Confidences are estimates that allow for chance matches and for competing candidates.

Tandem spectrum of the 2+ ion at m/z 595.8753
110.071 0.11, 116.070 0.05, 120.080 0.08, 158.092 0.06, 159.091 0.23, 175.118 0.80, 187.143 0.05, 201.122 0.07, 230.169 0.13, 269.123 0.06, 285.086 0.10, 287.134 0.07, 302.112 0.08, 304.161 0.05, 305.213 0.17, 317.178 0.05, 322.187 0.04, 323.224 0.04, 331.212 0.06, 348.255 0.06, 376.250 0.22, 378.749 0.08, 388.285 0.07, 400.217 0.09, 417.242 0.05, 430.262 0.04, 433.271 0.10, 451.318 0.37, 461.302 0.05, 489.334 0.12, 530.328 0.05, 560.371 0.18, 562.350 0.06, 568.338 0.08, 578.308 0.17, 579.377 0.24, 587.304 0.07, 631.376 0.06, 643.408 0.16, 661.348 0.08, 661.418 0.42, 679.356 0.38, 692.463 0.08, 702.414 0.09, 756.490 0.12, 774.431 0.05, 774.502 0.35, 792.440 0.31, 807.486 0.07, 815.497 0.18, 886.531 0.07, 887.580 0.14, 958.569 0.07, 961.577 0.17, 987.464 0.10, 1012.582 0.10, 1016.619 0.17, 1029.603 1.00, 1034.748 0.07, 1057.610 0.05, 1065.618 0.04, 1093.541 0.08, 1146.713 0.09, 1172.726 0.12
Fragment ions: {"175.118": "y1", "661.418": "b4", "774.502": "b5", "376.250": "b1", "815.497": "y7", "560.371": "b3", "305.213": "intact tag", "1016.619": "b7", "643.408": "b4-18", "887.580": "b6", "756.490": "b5-18", "489.334": "b2", "400.217": "y3-17", "702.414": "y6", "287.134": "y2-17", "158.092": "y1-17", "631.376": "y5", "348.255": "a1", "530.328": "y4", "417.242": "y3", "304.161": "y2"}
Best candidate: [TMTpro]-ALATILER, high
Molecular formula: C47[13C]7H96N12[15N]2O15; Precursor mass error: +0.4 ppm; Matched intensity: 40%; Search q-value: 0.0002; Source protein: Transmembrane protein 53 (Tmem53, Q9D0Z3); Organism: Mus musculus; Measured neutral mass: 1189.736 Da

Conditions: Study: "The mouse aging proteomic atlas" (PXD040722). Species of origin: Mus musculus. Experimental condition: strain: C57BL/6J; genotype: wild type; mixed in run: ages 6, 15, 24 and 30 months. Digestion was done with trypsin. The spectra were recorded on Orbitrap Fusion Lumos.